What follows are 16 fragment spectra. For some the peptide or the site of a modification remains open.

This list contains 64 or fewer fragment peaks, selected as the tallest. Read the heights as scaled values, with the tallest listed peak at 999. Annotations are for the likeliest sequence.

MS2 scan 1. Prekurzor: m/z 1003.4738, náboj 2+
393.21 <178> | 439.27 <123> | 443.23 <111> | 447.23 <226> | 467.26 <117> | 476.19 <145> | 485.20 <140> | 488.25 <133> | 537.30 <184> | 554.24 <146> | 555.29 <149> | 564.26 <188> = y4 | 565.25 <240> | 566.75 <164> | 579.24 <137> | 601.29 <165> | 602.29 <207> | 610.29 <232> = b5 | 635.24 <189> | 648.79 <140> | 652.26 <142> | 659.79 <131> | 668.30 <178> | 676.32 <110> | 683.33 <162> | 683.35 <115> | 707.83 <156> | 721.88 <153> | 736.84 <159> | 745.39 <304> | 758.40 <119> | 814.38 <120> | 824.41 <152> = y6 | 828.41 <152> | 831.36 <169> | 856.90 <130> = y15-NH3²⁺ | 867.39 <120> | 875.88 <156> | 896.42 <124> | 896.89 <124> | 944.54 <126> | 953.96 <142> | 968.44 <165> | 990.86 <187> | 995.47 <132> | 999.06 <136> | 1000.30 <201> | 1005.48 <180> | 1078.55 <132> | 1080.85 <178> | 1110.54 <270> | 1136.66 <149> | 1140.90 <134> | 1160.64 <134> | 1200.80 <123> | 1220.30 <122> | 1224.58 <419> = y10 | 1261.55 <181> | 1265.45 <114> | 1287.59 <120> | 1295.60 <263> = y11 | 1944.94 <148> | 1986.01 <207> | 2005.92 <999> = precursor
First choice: YIGFETAN(+0.98)GDIFIC(+57.02)TQR (prob. 0.45); or YIGFETANGDIFIC(+57.02)TQ(+0.98)R (prob. 0.10); or something else (prob. 0.45)
The site of the modification is ambiguous.
Observed mass: 2004.933 Da

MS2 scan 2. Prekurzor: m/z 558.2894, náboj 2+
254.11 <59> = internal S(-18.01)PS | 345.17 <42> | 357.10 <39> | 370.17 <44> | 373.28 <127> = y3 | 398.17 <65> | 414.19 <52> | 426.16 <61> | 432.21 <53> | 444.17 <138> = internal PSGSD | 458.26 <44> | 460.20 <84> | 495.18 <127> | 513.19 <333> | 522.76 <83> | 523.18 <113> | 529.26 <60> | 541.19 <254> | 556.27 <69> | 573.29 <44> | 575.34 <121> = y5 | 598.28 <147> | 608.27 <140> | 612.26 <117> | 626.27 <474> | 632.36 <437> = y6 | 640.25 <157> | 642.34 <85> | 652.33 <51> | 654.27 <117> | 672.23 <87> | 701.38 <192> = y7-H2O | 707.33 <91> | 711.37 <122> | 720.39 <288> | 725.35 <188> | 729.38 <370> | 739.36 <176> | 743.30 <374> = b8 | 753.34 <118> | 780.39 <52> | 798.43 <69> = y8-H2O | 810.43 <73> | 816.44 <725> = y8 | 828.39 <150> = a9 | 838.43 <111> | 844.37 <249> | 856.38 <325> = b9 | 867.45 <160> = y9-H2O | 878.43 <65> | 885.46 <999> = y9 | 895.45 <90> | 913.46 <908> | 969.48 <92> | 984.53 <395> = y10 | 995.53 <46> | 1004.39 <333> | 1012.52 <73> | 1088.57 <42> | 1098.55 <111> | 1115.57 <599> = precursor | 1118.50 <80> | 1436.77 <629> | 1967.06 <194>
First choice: MVS(-18.01)PSGSDLLK (prob. 0.80); or MVSPS(-18.01)GSDLLK (prob. 0.05)
The site of the modification is ambiguous.
Protein's organism: Mus musculus
Observed mass: 1114.564 Da

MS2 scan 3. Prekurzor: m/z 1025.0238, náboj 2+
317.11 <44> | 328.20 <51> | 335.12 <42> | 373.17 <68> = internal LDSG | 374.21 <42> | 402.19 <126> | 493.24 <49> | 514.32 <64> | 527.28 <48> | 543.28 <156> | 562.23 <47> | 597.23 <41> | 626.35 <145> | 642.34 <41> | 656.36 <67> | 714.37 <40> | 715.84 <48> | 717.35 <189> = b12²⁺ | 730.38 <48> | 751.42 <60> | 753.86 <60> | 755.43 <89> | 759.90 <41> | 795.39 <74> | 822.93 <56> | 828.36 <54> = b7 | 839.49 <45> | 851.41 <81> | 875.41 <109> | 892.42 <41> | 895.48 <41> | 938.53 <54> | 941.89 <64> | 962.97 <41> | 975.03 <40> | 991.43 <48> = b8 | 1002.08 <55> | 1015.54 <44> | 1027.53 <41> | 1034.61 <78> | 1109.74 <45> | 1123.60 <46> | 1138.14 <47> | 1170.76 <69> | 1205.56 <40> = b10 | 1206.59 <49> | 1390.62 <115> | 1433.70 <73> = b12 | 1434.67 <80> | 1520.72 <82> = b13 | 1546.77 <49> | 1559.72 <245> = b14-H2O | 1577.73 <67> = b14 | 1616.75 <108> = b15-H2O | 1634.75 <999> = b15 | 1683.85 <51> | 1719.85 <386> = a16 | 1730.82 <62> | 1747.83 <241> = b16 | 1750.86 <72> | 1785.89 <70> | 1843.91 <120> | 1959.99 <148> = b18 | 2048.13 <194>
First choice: MLEGPHYYTILDSGGIIVA (prob. 0.99)
Mods: none
Calculated mass: 2048.0289 Da
Matched intensity: 46%
Backbone bonds with an ion: 9 of 18
Protein's organism: Mus musculus
Observed mass: 2048.033 Da
Stretches of unproven order: M1-Y7, T9-I10, L11-D12, I17-V18

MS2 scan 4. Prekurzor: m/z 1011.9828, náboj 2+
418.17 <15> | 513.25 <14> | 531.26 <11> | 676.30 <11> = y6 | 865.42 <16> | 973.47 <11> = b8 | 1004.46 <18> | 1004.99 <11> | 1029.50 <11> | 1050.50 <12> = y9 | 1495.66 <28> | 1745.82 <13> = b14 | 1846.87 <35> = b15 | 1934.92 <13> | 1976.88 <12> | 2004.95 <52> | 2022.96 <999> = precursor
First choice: ITSEELHYFVQNHFTSA (prob. 0.90)
Mods: none
Calculated mass: 2021.9483 Da
Matched intensity: 84%
Backbone bonds with an ion: 4 of 16
Protein's organism: Mus musculus
Observed mass: 2021.951 Da
Stretches of unproven order: I1-Y8, F9-Q11, N12-F14, S16-A17

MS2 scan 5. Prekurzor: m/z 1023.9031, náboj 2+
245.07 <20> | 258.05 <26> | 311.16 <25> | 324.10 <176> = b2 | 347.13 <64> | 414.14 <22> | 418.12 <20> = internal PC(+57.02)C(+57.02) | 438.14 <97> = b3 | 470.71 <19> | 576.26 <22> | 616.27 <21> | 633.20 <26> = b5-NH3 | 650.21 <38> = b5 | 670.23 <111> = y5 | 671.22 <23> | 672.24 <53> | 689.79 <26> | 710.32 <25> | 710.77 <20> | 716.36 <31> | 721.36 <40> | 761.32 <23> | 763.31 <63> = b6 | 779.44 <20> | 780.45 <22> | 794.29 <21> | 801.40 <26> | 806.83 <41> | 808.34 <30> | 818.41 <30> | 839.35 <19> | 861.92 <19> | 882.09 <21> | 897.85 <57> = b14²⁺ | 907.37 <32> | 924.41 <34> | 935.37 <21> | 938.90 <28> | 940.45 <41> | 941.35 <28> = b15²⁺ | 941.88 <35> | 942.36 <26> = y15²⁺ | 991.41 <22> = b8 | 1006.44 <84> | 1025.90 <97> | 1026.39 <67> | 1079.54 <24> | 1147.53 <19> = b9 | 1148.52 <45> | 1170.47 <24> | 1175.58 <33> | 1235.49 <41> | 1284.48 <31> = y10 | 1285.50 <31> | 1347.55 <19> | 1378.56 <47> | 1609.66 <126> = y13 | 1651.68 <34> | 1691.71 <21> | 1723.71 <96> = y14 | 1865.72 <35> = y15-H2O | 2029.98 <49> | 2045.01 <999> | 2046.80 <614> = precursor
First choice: YC(+57.02)NPDLDLRDDPC(+57.02)C(+57.02)SF (prob. 0.99)
Mods: carbamidomethylation on C2, carbamidomethylation on C13 and carbamidomethylation on C14
Calculated mass: 2045.7917 Da
Matched intensity: 39%
Backbone bonds with an ion: 10 of 15
Protein's organism: Mus musculus
Observed mass: 2045.792 Da
Stretches of unproven order: P4-D5, D7-L8, P12-C14

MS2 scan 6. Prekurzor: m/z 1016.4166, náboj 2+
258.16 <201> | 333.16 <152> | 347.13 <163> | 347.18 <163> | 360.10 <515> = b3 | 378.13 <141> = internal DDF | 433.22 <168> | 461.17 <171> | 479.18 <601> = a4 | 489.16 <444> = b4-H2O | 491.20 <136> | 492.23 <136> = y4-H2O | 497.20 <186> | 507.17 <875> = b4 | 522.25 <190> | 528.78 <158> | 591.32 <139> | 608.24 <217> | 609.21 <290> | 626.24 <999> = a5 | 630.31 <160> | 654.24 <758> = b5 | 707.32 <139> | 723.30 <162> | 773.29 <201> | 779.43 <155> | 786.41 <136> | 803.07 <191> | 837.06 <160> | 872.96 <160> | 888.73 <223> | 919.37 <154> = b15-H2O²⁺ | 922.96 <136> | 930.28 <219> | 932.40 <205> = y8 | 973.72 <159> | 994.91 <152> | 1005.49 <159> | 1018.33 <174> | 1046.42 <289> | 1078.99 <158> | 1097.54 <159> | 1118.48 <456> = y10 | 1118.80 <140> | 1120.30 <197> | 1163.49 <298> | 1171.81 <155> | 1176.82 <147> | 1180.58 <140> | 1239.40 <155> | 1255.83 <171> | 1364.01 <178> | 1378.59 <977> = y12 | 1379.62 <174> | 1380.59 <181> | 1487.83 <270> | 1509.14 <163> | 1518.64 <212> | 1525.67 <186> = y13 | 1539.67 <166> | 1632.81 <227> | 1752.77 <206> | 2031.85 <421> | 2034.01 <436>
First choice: EDDFFPYADGPHMFWTG (prob. 0.80); or something else (prob. 0.20)
Observed mass: 2030.819 Da

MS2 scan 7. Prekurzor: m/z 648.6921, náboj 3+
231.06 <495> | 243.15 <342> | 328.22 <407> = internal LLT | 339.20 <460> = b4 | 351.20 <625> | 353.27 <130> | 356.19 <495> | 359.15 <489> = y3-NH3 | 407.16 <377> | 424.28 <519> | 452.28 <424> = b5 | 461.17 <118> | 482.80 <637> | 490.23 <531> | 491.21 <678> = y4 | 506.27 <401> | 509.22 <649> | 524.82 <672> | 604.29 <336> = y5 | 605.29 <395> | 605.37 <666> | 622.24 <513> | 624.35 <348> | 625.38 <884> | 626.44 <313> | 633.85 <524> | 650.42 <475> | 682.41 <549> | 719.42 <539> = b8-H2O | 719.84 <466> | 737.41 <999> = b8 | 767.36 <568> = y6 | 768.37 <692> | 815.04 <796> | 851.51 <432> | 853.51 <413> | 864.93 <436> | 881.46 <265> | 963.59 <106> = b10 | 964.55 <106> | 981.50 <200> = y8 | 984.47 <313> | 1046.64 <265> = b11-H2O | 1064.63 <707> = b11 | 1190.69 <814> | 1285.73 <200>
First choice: LPAGLPTSLLTLYLDNN(+0.98)K (prob. 0.40); or LPAGLPTSLLTLYLDN(+0.98)NK (prob. 0.35); or something else (prob. 0.25)
The site of the modification is ambiguous.
Observed mass: 1943.054 Da

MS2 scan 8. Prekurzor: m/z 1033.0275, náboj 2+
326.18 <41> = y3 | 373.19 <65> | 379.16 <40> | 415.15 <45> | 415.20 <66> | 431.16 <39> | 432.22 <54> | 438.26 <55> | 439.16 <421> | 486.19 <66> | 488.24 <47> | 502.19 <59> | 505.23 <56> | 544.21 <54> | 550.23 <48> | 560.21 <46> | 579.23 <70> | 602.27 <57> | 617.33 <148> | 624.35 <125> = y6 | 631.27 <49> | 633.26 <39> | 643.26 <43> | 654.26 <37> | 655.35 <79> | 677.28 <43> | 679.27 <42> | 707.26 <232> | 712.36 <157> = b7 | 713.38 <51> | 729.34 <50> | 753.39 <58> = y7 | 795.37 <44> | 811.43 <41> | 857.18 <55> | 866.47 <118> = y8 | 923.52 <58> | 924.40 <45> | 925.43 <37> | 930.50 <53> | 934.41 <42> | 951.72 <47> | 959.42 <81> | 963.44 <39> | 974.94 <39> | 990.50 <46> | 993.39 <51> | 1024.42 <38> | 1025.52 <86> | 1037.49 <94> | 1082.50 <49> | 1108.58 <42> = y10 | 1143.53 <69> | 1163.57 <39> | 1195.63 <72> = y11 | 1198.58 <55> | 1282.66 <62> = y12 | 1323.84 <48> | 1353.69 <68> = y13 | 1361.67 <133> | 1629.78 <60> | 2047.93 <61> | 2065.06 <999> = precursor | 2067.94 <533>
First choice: SPQTQGIASSELIEGQLLGH (prob. 0.85); or something else (prob. 0.15)
Mods: none
Calculated mass: 2064.0487 Da
Matched intensity: 30%
Backbone bonds with an ion: 8 of 19
Protein's organism: Mus musculus
Observed mass: 2064.040 Da
Stretches of unproven order: S1-I7, E11-L12, G15-L17, L18-H20

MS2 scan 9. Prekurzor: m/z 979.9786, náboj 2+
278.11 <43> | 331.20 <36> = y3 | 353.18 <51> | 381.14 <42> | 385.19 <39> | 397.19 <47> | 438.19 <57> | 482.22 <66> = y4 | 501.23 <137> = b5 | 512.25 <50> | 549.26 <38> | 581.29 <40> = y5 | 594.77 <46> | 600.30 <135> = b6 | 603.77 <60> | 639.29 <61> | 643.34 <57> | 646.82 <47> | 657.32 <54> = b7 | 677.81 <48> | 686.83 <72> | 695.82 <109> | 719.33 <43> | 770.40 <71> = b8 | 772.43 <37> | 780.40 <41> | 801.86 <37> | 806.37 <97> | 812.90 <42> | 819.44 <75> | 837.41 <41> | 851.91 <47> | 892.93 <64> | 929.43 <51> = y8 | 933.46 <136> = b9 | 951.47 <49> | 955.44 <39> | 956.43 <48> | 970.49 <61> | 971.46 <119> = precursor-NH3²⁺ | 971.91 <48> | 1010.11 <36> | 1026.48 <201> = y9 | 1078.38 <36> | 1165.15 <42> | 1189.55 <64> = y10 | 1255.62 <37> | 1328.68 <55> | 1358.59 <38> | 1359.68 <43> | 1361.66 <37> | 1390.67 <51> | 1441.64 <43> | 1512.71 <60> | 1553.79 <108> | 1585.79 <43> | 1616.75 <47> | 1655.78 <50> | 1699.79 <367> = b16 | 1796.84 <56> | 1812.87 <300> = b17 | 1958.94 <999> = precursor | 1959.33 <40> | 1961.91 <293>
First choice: LDSGQVGLYPANYVEAIQ plus a sodium ion in place of a proton (+21.982 Da), site not determined (prob. 0.90)
Protein's organism: Mus musculus
Observed mass: 1957.943 Da

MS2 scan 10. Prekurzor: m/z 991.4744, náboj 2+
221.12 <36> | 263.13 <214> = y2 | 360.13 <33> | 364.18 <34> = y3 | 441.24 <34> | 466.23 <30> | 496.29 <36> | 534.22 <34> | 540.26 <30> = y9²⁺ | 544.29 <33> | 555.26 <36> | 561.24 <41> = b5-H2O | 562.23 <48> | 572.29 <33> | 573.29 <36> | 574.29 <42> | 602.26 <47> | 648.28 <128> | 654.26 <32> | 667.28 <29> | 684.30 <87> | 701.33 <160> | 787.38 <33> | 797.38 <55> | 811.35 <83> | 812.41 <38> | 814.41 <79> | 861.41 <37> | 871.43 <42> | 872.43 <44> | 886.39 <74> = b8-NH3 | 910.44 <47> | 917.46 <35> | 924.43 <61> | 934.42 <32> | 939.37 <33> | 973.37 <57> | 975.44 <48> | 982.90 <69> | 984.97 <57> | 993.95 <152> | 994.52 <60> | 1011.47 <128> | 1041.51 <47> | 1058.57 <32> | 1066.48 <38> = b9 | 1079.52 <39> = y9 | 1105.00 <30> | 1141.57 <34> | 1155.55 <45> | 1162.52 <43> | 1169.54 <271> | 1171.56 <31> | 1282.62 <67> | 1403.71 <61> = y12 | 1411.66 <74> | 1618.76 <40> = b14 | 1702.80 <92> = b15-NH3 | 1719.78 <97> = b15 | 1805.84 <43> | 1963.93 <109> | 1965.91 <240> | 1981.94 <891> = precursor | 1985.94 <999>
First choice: FTDTNPQVYHQSSLTPF (prob. 0.45); or something else (prob. 0.55)
Observed mass: 1980.934 Da

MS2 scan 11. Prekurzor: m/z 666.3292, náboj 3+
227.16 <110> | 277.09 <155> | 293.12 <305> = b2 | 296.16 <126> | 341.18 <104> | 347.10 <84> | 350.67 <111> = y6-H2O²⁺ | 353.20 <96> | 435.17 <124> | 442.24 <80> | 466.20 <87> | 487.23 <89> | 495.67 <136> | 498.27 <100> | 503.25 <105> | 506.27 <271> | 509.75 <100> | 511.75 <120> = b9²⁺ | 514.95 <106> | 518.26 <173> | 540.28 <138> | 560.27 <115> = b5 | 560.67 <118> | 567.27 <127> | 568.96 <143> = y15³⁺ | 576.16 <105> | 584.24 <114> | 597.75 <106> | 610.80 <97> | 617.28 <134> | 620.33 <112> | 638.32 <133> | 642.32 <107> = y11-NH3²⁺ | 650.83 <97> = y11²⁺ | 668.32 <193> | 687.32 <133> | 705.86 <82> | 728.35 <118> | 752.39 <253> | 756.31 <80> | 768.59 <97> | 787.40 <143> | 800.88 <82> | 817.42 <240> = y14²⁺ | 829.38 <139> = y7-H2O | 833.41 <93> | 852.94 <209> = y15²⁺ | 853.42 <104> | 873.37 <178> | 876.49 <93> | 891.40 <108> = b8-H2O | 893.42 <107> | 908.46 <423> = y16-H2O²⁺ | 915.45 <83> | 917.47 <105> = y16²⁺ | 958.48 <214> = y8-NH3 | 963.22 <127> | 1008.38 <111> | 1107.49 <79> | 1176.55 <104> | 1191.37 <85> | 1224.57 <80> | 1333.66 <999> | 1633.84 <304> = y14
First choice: YEAPVHT(-18.01)EIKEC(+57.02)EGKPK (prob. 0.15); or YEAPVHTEIKEC(+57.02)E(-18.01)GKPK (prob. 0.10); or YEAPVHTE(-18.01)IKEC(+57.02)EGKPK (prob. 0.05); or something else (prob. 0.70)
The site of the modification is ambiguous.
Observed mass: 1995.966 Da

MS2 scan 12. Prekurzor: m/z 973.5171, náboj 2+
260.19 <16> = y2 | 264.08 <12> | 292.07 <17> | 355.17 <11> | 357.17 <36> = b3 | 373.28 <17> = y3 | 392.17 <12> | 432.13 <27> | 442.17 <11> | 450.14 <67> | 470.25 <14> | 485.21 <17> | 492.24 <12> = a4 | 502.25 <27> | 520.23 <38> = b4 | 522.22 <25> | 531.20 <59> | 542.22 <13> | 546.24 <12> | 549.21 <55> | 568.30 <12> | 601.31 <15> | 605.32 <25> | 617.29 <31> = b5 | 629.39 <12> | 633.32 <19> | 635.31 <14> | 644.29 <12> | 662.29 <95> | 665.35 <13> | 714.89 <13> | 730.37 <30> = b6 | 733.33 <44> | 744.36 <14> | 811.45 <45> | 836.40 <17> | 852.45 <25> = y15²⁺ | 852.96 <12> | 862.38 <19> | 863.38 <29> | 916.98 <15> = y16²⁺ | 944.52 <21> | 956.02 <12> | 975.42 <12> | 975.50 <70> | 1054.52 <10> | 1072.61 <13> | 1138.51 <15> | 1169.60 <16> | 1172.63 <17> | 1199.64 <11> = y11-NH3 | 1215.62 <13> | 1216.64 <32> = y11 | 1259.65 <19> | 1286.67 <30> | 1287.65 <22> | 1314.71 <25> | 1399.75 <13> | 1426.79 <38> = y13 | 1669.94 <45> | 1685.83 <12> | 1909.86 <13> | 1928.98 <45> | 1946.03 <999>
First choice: LENYPIPELGPNDVLLK, carrying a sodium ion in place of a proton (+21.982 Da) at an undetermined site (prob. 0.40); or something else (prob. 0.60)
Observed mass: 1945.020 Da

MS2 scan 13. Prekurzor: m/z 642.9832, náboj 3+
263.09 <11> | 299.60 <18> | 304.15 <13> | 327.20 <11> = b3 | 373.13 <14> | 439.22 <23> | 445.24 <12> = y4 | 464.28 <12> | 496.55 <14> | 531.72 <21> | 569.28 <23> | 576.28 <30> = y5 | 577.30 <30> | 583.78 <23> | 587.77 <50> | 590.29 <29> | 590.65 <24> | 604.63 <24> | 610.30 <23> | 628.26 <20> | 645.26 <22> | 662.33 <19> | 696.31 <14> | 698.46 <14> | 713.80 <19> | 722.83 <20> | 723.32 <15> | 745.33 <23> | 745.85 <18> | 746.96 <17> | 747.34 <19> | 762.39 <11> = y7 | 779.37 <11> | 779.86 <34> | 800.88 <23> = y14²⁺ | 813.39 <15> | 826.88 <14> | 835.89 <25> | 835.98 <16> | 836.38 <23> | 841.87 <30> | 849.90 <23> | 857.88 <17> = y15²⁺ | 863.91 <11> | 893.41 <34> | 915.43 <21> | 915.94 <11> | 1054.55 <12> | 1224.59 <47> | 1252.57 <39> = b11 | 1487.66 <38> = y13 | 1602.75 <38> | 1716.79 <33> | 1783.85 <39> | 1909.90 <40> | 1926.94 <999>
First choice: VLNLPTDLFNSVMNVGR + a calcium ion in place of two protons (+37.947 Da) (site open) (prob. 0.40); or something else (prob. 0.60)
Observed mass: 1925.928 Da

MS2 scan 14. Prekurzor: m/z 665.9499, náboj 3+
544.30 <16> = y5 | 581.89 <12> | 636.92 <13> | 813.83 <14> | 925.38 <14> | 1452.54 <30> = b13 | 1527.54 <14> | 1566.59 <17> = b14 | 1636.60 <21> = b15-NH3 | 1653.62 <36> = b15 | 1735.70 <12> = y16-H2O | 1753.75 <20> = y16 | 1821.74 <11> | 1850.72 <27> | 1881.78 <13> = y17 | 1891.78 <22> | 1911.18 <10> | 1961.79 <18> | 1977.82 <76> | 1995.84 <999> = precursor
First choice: NQQEGVC(+57.02)PEGSIDNSPVK with a calcium ion in place of two protons (+37.947 Da); the site is not settled (prob. 0.40); or something else (prob. 0.60)
Observed mass: 1994.828 Da

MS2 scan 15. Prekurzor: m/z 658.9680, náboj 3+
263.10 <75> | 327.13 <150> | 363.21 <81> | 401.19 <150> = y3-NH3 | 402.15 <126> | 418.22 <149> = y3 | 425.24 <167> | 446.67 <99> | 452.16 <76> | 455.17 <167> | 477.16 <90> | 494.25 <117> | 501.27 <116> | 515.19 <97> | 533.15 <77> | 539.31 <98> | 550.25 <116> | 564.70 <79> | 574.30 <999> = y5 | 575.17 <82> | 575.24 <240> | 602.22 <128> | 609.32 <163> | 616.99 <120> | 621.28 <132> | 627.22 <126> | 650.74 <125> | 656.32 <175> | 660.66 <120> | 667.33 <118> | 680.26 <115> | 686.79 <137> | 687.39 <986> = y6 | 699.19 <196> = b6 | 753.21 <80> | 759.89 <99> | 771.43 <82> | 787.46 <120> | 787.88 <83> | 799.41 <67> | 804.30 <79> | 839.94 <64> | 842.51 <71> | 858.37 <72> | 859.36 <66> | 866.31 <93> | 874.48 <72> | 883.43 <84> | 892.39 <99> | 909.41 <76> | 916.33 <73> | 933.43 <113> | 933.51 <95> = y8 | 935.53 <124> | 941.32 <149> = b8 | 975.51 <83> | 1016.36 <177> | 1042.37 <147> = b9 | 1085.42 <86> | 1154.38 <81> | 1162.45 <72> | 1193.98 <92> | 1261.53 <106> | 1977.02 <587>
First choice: GTNEC(+57.02)DIETFVLGVWGR plus a sodium ion in place of a proton (+21.982 Da), site not determined (prob. 0.40); or something else (prob. 0.60)
Observed mass: 1973.882 Da

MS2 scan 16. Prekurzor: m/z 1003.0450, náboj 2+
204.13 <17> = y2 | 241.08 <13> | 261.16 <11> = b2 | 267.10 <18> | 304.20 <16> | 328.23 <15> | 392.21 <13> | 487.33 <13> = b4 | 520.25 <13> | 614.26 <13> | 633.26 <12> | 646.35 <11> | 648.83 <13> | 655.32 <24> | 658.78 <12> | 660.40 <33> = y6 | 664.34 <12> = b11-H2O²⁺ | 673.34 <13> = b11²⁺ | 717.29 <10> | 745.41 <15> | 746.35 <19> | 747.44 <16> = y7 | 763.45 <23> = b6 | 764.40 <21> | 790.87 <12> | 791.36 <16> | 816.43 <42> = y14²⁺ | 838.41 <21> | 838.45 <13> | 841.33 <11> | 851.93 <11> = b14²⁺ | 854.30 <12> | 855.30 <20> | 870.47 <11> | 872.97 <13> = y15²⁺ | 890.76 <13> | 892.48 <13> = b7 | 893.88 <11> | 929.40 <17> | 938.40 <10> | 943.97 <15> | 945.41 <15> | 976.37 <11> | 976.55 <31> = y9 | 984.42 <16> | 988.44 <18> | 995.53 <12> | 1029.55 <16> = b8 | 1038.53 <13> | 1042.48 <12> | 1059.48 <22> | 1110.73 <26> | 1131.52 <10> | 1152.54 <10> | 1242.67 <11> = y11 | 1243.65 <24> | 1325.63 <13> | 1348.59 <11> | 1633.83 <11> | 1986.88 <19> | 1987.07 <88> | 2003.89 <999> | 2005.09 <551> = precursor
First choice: LFIIFEEHTQSPIFVGK (prob. 0.65); or LFIIFEEHTQSPLFVGK (prob. 0.25)
The I/L forms fit the peaks equally well.
Observed mass: 2004.075 Da

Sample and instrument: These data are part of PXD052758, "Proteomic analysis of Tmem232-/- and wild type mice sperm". Source species: Mus musculus. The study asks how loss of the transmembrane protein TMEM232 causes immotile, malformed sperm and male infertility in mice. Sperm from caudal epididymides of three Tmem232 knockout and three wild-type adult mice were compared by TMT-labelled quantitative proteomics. Sperm lysed in 8 M urea with protease inhibitors, sonicated, BCA-quantified, trypsin-digested, TMT-labelled; UPLC coupled to timsTOF Pro; MaxQuant search against UniProt mouse. Proteolytic enzyme: trypsin. Note that the instrument was timsTOF Pro. Fragment m/z values are singly charged equivalents where a charge could be assigned, and as recorded otherwise.